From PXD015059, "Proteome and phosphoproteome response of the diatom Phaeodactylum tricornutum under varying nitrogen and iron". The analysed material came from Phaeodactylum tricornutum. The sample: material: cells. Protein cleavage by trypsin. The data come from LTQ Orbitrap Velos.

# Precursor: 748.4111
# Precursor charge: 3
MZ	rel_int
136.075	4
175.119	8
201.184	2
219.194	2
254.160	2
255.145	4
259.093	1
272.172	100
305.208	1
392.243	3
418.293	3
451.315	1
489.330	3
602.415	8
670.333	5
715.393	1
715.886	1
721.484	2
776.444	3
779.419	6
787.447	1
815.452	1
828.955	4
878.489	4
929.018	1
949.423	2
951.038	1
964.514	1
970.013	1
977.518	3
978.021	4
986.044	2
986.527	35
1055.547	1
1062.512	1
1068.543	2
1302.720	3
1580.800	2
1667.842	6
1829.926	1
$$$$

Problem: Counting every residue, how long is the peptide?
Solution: It contains 16 residues.

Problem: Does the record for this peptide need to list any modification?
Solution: Affirmative: an iTRAQ 8-plex tag on the N-terminus.

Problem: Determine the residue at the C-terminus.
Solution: R, that is, arginine.

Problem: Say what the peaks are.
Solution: [(136.075, "immonium Y"), (175.119, "y1+"), (254.160, "y2-H2O+"), (255.145, "y2-NH3+"), (272.172, "y2+"), (392.243, "b1+"), (670.333, "b3+"), (715.393, "b9++"), (779.419, "b10++"), (787.447, "y13++"), (828.955, "b11++"), (878.489, "b12++"), (929.018, "b13++"), (977.518, "b14-H2O++"), (978.021, "b14-NH3++"), (986.527, "b14++"), (1055.547, "b6-NH3+")]

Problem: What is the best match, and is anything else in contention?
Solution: [iTRAQ8plex]-SYDFVRPFLQVVTDPR
Probability: 99%

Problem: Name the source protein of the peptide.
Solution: SEC7 domain-containing protein (PHATRDRAFT_54143, B7FTA4), residues 106 to 121.